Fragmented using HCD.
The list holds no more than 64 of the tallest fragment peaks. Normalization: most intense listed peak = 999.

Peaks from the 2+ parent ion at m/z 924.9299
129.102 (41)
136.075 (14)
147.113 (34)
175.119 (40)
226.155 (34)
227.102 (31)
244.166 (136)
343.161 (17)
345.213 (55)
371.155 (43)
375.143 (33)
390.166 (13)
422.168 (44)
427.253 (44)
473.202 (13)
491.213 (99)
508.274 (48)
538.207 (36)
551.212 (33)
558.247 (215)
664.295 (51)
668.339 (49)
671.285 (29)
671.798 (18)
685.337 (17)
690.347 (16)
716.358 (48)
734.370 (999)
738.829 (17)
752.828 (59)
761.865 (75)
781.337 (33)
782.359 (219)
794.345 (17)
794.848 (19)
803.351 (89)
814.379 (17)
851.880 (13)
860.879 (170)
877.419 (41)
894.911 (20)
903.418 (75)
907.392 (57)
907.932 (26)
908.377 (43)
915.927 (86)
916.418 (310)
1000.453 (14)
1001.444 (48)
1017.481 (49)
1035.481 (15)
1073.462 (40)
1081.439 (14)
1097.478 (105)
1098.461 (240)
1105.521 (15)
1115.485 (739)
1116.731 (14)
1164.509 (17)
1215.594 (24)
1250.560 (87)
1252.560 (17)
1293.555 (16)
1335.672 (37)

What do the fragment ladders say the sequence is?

Precursor m/z = 924.9299, charge = 2+, neutral mass = 1847.845 Da.

y ions, from the C-terminus, starting at water plus a proton (19.018):
y1 147.113: +128.095 = K
y2 244.166: +97.053 = P
y3 345.213: +101.047 = T
y4 508.274: +163.061 = Y
y6 734.370: +226.096 = a gap (could be E + P, in either order)
y8 1035.481: +301.111 = a gap (could be D + W, in either order)
y9 1164.509: +129.028 = E
y10 1293.555: +129.046 = E
Between the last y ion and the whole peptide (MH+): 555.30 = an unassigned stretch

b ions in order from the N-terminus, measured from a proton (1.007):
b? 427.253: +426.246 = an unassigned stretch
b? 685.337: +258.084 = maybe E + E
b? 814.379: +129.042 = E
b? 1000.453: +186.074 = W
b? 1115.485: +115.032 = D

Across the two ladders, b 427.253 to the complement of y 1293.555: 129.05 = E

Putting the steps together: [426.246]EEEWD[226.096]YTPK. This is not a full sequence.

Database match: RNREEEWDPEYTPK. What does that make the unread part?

426.246 = RNR (calculated 426.245)
226.096 = PE (calculated 226.095)
Whole peptide: calculated 1847.844 Da, measured 1847.845.

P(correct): 0.99
Matched peaks: 734.370 is y6; 1115.485 is b8; 916.418 is precursor-NH3 2+; 1098.461 is b8-NH3; 558.247 is b8 2+; 244.166 is y2; 1097.478 is b8-H2O; 491.213 is int PEYT; 803.351 is b12 2+; 915.927 is precursor-H2O 2+; 752.828 is b11 2+; 345.213 is y3; 716.358 is y6-H2O; 508.274 is y4; 427.253 is b3; 129.102 is y1-H2O; 226.155 is y2-H2O; 147.113 is y1; 781.337 is y12-NH3 2+; 227.102 is int PE; 671.285 is b10 2+; 794.848 is b12-H2O 2+ isotope; 1164.509 is y9; 794.345 is b12-H2O 2+; 685.337 is b5; 814.379 is b6; 1293.555 is y10; 1035.481 is y8; 1000.453 is b7; 136.075 is imm. Y; 390.166 is int PEY; 851.880 is b13 2+